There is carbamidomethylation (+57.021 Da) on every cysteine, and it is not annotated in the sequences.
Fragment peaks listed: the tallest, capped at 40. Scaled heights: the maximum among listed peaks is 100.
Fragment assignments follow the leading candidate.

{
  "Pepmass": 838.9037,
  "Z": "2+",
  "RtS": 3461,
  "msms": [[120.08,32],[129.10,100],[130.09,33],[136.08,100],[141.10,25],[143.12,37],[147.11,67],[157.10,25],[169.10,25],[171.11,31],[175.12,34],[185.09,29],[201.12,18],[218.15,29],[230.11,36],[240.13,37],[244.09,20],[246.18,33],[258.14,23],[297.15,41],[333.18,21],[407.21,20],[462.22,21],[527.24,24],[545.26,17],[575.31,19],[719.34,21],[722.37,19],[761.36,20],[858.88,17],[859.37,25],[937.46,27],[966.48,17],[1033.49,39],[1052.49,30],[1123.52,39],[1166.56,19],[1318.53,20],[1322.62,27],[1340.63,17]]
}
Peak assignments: immonium F at 120.08, y1-H2O at 129.10, y1-NH3 at 130.09, y1 at 147.11, b2 at 240.13, y2 at 246.18, y13 2+ at 719.34, y8 at 966.48, y10 at 1166.56, b12 at 1318.53, y12-H2O at 1322.62, y12 at 1340.63
Candidate: [Gln->pyro-Glu]-QKPSSAEDFTEDIVK
Confidence: 0.99
Runners-up: nothing close
Mods: cyclisation to pyroglutamate on the N-terminus; Monoisotopic mass: 1675.7941 Da; Error: -0.7 ppm; Cleavages seen: 7 of 14; From protein: ATP-dependent DNA helicase Q1 (Recql, Q9Z129); Species: Mus musculus; Observed mass: 1675.793 Da

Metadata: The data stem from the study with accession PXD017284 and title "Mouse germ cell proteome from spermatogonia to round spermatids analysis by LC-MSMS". Sample species: Mus musculus. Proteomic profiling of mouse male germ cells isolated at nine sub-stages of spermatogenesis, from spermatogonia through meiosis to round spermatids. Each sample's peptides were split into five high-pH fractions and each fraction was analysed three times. Experimental condition: material: male germ cells; fraction: fraction 1. Enzyme: trypsin. The mass spectrometer used was Q Exactive HF, with HCD as the fragmentation method.